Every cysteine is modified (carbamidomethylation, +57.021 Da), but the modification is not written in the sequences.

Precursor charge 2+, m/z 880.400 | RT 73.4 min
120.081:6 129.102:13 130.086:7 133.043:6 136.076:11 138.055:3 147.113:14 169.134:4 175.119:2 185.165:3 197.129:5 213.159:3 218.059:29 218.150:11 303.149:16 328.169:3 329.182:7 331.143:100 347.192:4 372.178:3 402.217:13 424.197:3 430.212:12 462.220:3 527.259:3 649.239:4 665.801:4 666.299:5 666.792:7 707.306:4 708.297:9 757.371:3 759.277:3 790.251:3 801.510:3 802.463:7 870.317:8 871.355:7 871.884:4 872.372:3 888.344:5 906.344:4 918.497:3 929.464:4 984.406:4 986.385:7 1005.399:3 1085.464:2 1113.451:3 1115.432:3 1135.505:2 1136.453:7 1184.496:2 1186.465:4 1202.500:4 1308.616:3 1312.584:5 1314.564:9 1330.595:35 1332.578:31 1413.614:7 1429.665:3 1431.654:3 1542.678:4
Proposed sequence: CGLVPVMVEQYDEAK with a sodium ion in place of a proton (+21.982 Da) (unlocalised)
Probability correct: 90%
Could also be: none in contention
Precursor neutral mass: 1758.785 Da
Assigned peaks: {"y1-18": 129.102, "y1-17": 130.086, "a1": 133.043, "imm. Y": 136.076, "y1": 147.113, "int VP-28": 169.134, "int LV-28": 185.165, "int VP": 197.129, "int LV": 213.159, "b2": 218.059, "y2": 218.150, "a3": 303.149, "int PVM": 328.169, "y3-18": 329.182, "b3": 331.143, "y3": 347.192, "a4": 402.217, "b4": 430.212, "y4": 462.220, "b5": 527.259, "y11^2": 665.801, "y11^2 iso1": 666.299, "b7": 757.371, "precursor-17^2": 871.884, "y11-18": 1312.584, "y11": 1330.595, "b12": 1413.614, "y12": 1429.665}

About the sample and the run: Sample source (organism): Dicentrarchus labrax. Sample conditions: material: blood serum. Enzymatic digestion was performed using trypsin. Acquired on Orbitrap Exploris 480.